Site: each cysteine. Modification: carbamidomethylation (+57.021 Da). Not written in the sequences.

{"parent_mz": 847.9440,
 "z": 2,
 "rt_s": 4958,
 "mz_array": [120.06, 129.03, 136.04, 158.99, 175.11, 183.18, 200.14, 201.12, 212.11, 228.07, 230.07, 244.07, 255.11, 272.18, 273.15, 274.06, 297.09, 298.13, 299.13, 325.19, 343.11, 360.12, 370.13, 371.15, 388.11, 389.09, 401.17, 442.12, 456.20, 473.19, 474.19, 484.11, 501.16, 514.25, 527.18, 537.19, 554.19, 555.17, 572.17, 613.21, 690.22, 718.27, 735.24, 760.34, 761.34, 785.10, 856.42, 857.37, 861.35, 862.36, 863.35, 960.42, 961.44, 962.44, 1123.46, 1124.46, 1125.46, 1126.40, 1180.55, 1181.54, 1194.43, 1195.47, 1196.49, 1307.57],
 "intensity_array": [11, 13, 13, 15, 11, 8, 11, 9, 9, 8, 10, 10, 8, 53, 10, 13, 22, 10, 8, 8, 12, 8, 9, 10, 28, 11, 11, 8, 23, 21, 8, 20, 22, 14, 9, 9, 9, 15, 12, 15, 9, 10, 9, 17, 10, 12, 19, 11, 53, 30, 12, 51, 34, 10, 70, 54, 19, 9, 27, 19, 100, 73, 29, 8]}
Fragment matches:
- y1 +R, 175.11
- y2 +P, 272.18
- y3 +E, 401.17
- y4 +L, 514.25
- y5 +V, 613.21
- y6 +F, 760.34
- y7 +T, 861.35
- y8 +V, 960.42
- y9 +Y, 1123.46
- y10 +A, 1194.43
- y11 +I, 1307.57
- b2 +TG, 158.99
- b3 +D, 274.06
- b4 +N, 388.11
- b5 +I, 501.16
- b6 +A, 572.17
- b7 +Y, 735.24
- y2-NH3, 255.11
- b4-H2O, 370.13
- b4-NH3, 371.15
- b5-NH3, 484.11
- b6-H2O, 554.19
- b6-NH3, 555.17
- b7-NH3, 718.27
- a4, 360.12
- a5, 473.19
- immonium F, 120.06
- immonium Y, 136.04
- y6 isotope, 761.34
- y7 isotope, 862.36
- y8 isotope, 961.44
- y9 isotope, 1124.46
- y10 isotope, 1195.47
Peptide candidates:
1) TGDNIAYVTFVLEPR 99%
Modified residues: none | Elemental formula: C77H119N19O24 | Precursor mass error: +3.5 ppm | Share of listed intensity explained: 68% | Protein's organism: Exaiptasia diaphana | Precursor neutral mass: 1693.873 Da

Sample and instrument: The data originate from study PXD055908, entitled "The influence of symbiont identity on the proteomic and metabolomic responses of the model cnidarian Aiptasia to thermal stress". organism=Exaiptasia diaphana. Experimental condition: material: host tissue fraction (symbionts removed). The digesting enzyme was trypsin. Fragmentation was carried out by HCD, with Orbitrap Fusion Lumos as the instrument. Low-resolution MS/MS; allow 0.5 m/z on fragment masses.